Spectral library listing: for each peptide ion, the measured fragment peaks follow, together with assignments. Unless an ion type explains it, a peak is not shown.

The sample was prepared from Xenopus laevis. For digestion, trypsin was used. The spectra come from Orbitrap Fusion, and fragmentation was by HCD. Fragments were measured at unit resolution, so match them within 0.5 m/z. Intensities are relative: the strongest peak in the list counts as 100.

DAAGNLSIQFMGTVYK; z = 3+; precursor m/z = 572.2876
  129.1: 46 = y1-H2O
  136.2: 28 = immonium Y
  147.1: 53 = y1
  159.0: 74 = a2
  169.0: 64 = b2-H2O
  187.0: 100 = b2
  258.1: 30 = b3
  310.2: 66 = y2
  315.1: 22 = b4
  409.3: 27 = y3
  567.2: 40 = y5
  612.3: 25 = b7-NH3
  680.2: 23 = y6-H2O
  698.1: 50 = y6
  845.2: 56 = y7
  956.5: 25 = y8-NH3
  973.3: 40 = y8
Match probability: 99%

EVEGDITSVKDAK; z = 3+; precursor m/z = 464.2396
  129.1: 63 = y1-H2O
  147.0: 31 = y1
  200.1: 12 = y2-H2O
  201.1: 100 = a2
  211.1: 21 = b2-H2O
  218.1: 85 = y2
  229.2: 13 = b2
  333.2: 20 = y3
  374.6: 31 = y7 2+
  431.0: 37 = y8 2+
  461.2: 20 = y4
  517.3: 31 = y10 2+
  560.2: 18 = y5
  572.7: 25 = y11-H2O 2+
  581.8: 13 = y11 2+
  647.2: 53 = y6
  648.3: 19 = y6 M+1
  730.4: 7 = y7-H2O
  748.3: 80 = y7
  749.3: 22 = y7 M+1
  861.4: 10 = y8
Match probability: 99%

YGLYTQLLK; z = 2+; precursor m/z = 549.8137
  129.1: 63 = y1-H2O
  147.1: 71 = y1
  193.0: 33 = a2
  221.0: 100 = b2
  260.1: 32 = y2
  334.1: 23 = b3
  373.3: 30 = y3
  602.2: 90 = y5
  603.3: 36 = y5 M+1
  765.3: 99 = y6
  766.3: 59 = y6 M+1
  878.4: 31 = y7
  935.5: 62 = y8
Match probability: 99%

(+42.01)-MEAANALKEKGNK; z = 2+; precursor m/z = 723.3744
  129.1: 43 = y1-H2O
  146.0: 22 = a1
  174.0: 31 = b1
  303.1: 78 = b2
  318.0: 19 = y3
  374.2: 62 = b3
  445.0: 40 = b4
  572.6: 26 = y11 2+
  575.1: 22 = y5
  630.3: 38 = b6
  703.2: 48 = y6
  714.5: 100 = parent-H2O 2+
  816.4: 18 = y7
  887.5: 18 = y8
  984.4: 14 = y9-NH3
  1000.5: 14 = b9
  1001.5: 42 = y9
  1002.5: 15 = y9 M+1
  1072.5: 32 = y10
  1073.4: 15 = y10 M+1
Match probability: 99%